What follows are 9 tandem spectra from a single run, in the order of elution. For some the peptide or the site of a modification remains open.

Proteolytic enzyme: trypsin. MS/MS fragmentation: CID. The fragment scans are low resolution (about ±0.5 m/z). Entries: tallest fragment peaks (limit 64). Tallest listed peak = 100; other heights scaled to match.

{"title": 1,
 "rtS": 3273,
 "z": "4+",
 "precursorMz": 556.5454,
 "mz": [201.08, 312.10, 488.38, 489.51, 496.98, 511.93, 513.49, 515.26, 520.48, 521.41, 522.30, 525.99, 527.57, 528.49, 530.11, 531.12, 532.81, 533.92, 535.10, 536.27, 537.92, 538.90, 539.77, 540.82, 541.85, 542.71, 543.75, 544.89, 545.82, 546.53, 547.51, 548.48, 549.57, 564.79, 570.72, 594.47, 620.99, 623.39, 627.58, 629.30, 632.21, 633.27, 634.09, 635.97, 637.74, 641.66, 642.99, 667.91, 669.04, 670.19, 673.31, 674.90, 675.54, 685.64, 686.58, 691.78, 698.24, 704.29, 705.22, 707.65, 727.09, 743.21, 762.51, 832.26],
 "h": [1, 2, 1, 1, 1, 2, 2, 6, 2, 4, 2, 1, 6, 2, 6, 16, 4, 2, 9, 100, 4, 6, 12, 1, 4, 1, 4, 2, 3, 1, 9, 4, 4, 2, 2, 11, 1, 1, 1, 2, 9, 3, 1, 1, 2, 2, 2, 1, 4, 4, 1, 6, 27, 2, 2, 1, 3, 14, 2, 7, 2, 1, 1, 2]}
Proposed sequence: LSEIAELKDQLVAGEH(cam)SQAK - 25%; LSEIAELKDQLVAGE(cam)HSQAK - 5%
Positional isomers that this scan does not fully resolve.
Matched peaks (first sequence): 539.77 = y10-H2O^2, 594.47 = y16^3, 632.21 = y17^3, 704.29 = y19^3

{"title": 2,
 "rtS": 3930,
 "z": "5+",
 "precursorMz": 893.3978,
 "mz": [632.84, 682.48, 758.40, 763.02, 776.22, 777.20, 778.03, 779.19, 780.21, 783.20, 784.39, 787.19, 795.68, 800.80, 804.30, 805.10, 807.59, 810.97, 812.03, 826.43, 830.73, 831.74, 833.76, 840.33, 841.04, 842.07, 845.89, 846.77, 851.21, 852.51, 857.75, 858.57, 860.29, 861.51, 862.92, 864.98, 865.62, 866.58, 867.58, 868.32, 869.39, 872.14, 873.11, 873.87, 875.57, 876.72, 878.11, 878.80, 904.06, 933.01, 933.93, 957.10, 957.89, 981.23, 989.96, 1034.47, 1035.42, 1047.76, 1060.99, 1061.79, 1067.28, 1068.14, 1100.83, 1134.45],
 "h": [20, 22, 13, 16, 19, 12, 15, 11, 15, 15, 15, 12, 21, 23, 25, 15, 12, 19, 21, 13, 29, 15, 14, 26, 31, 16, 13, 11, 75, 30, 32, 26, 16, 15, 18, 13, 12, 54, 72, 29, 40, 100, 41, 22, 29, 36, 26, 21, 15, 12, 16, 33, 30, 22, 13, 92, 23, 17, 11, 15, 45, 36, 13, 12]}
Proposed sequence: (cam)-AYHPQC(cam)FTC(cam)VVC(cam)AC(cam)PLEGTSFIVDQANQPHC(cam)VPDYHK - 10%; AYHPQC(cam)FTC(cam)VVC(cam)AC(cam)PLEGTSFIVDQANQPH(cam)C(cam)VPDYHK - 5%; AYH(cam)PQC(cam)FTC(cam)VVC(cam)AC(cam)PLEGTSFIVDQANQPHC(cam)VPDYHK - 5%
Positional isomers that this scan does not fully resolve.
Matched peaks (first sequence): 758.40 = y6, 1034.47 = y17^2 or a8

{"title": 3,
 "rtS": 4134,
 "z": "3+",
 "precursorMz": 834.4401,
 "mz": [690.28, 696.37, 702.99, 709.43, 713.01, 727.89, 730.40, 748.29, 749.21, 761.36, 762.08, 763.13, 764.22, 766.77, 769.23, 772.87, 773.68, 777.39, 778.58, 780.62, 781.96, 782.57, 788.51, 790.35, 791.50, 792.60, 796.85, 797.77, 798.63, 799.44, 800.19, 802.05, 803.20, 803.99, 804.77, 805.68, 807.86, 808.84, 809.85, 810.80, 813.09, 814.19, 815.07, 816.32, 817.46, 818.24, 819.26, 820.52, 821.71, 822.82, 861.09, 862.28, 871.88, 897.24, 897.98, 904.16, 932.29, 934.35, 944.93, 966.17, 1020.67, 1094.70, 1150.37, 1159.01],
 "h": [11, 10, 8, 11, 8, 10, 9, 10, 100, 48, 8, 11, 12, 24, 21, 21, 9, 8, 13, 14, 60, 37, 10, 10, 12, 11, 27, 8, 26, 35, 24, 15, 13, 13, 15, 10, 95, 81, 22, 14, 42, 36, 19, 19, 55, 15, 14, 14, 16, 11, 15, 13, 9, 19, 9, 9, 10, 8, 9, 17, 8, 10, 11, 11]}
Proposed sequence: AIEEQHAALLRHWEQLLEASR selected as M+1 - 30%
Matched peaks: 713.01 = y11^2, 761.36 = b7-H2O, 778.58 = b13^2, 816.32 = y7, 897.24 = y15^2

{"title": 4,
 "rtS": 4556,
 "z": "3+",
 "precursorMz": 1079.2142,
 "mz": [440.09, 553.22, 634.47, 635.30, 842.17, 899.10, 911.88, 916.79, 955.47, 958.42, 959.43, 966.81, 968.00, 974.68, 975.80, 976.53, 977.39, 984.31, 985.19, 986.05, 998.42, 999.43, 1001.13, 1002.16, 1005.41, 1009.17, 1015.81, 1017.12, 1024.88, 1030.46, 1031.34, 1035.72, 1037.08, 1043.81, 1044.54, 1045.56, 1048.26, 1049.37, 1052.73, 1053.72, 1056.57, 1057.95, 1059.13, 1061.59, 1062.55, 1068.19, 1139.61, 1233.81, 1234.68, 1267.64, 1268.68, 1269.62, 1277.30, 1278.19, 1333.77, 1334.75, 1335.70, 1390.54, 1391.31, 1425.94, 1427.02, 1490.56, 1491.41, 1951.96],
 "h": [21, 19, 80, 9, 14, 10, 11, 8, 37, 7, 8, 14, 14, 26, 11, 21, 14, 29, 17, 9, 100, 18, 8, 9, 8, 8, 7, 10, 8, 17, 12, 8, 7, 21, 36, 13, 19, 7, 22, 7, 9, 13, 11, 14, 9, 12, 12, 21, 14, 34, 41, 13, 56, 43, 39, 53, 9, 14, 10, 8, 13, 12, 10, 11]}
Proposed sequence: unassigned

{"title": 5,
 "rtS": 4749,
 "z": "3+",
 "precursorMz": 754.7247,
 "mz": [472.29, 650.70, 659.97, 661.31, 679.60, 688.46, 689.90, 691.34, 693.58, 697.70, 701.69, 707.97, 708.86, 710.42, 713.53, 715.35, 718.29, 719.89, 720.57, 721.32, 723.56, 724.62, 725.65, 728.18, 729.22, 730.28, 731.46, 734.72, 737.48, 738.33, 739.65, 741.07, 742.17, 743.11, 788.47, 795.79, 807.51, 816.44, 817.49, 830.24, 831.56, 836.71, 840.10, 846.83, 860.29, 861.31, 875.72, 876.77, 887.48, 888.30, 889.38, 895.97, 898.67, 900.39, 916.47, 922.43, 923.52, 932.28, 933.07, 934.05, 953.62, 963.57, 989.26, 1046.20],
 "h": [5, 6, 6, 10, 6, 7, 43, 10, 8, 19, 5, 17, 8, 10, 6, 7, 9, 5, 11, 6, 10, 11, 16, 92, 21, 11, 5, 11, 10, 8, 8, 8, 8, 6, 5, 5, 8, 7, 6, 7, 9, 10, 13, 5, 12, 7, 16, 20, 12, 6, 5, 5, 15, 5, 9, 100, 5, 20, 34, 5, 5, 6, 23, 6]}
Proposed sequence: TALINADELPTDVASGEALLAR and a sodium ion in place of a proton (+21.982 Da), position not fixed by the fragments - 40%
Matched peaks: 472.29 = y4, 816.44 = y8, 840.10 = y16^2, 860.29 = b17^2, 875.72 = y17^2, 887.48 = y9, 888.30 = y9 iso1, 963.57 = b9, 989.26 = y19^2

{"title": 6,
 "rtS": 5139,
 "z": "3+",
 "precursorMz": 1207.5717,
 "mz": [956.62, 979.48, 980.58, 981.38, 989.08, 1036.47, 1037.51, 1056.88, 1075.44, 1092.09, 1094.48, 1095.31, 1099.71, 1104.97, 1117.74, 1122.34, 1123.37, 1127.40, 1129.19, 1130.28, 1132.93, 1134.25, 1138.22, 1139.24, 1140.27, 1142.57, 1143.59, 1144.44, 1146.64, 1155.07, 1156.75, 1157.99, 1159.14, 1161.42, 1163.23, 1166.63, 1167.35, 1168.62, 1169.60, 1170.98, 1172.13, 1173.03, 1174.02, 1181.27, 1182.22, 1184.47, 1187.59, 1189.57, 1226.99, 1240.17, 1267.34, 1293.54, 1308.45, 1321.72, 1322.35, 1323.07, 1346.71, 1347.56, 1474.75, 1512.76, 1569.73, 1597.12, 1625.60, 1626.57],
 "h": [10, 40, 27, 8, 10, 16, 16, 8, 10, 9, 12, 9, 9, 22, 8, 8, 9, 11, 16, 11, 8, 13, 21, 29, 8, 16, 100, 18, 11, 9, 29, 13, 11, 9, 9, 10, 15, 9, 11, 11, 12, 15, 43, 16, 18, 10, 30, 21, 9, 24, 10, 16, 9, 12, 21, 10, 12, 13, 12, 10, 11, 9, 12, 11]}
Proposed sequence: (cam)-LYDVC(cam)PHVSDSGLFFDDSYGFYPGQVLIGPAK - 25%; LYDVC(cam)PH(cam)VSDSGLFFDDSYGFYPGQVLIGPAK - 5%
Positional isomers that this scan does not fully resolve.
Matched peaks (first sequence): 979.48 = y10, 980.58 = y10 iso1, 1056.88 = b18^2, 1117.74 = y20^2, 1138.22 = b19^2, 1142.57 = y11, 1166.63 = b20^2, 1189.57 = y22^2, 1240.17 = b21^2, 1321.72 = b22^2, 1346.71 = y13, 1347.56 = y13 iso1

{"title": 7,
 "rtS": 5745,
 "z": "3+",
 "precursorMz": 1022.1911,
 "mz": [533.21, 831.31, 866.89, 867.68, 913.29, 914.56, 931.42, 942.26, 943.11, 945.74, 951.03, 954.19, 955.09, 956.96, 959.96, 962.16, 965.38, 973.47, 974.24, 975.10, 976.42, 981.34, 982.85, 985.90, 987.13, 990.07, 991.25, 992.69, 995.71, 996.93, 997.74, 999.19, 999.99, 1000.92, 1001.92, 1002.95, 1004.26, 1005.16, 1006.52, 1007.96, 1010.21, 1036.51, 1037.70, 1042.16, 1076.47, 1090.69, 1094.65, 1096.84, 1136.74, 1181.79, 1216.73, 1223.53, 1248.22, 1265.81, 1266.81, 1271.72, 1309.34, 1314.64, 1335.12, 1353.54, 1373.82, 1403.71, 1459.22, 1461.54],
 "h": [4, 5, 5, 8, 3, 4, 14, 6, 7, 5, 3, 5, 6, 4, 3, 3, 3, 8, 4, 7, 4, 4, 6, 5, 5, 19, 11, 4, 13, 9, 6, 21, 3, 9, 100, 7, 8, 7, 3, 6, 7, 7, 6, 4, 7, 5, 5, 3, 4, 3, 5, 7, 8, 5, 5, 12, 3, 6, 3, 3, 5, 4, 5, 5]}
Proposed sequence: not identified

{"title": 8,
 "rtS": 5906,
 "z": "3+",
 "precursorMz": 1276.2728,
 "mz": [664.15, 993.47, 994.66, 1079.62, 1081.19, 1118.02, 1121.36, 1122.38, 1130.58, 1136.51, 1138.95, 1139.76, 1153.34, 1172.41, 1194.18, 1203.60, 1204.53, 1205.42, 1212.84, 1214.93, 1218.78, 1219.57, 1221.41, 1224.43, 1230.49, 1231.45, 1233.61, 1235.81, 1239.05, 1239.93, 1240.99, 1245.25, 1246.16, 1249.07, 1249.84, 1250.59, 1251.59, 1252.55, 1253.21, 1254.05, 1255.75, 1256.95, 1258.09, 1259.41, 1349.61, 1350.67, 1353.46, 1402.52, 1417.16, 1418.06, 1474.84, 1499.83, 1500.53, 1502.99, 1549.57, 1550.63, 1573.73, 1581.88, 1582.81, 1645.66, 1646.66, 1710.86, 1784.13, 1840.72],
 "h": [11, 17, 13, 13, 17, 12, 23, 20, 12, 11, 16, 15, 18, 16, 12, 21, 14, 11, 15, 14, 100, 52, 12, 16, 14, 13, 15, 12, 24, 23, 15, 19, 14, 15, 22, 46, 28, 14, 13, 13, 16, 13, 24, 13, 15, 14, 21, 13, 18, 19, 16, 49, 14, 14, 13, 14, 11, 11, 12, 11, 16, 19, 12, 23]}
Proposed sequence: ATPPQIVN(deam)GNHYC(cam)GDYELFVEAVEQDTLQEFLK selected as M+1 - 90%
Intensity explained: 44% | Cleavages seen: 13 of 32 | Residues whose order the peaks leave open: A1-T2, P3-N8, G9-H11, Y12-V20, Q25-D26, T27-L28, E30-F31
Matched peaks: 664.15 = y5, 993.47 = y8 or b10, 1121.36 = y9, 1122.38 = y9 iso1, 1130.58 = b11, 1138.95 = b20^2, 1203.60 = b21^2, 1218.78 = y31^3, 1233.61 = y10-NH3, 1239.05 = b22^2, 1250.59 = y10, 1251.59 = y10 iso1, 1349.61 = y11, 1350.67 = y11 iso1, 1353.46 = b24^2, 1417.16 = y23^2 or b25^2, 1474.84 = b26^2, 1502.99 = y25^2, 1549.57 = y13, 1550.63 = y13 iso1, 1581.88 = b28^2, 1645.66 = b29^2, 1784.13 = b31^2, 1840.72 = b32^2

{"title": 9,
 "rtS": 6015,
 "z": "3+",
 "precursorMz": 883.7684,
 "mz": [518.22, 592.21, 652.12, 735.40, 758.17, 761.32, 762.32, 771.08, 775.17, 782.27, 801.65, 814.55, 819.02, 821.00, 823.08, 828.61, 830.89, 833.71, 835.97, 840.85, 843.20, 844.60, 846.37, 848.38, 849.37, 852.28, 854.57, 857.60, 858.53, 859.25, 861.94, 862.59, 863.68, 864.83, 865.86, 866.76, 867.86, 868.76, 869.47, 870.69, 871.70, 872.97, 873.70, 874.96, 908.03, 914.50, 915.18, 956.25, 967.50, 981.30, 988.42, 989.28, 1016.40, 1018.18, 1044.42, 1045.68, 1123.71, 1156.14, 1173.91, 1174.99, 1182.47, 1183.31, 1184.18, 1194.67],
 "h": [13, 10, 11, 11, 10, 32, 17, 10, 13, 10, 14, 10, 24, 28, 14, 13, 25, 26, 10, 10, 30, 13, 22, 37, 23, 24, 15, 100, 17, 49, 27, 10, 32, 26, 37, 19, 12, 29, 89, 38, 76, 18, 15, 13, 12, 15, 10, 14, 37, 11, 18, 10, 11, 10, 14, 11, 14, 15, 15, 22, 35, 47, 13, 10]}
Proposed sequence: (cam)-DLNDLAQELISSGTFNIDQIEEK - 30%
Matched peaks: 518.22 = y4, 758.17 = b14^2, 761.32 = y6, 762.32 = y6 iso1, 988.42 = y8, 989.28 = y8 iso1, 1182.47 = b10 or y21^2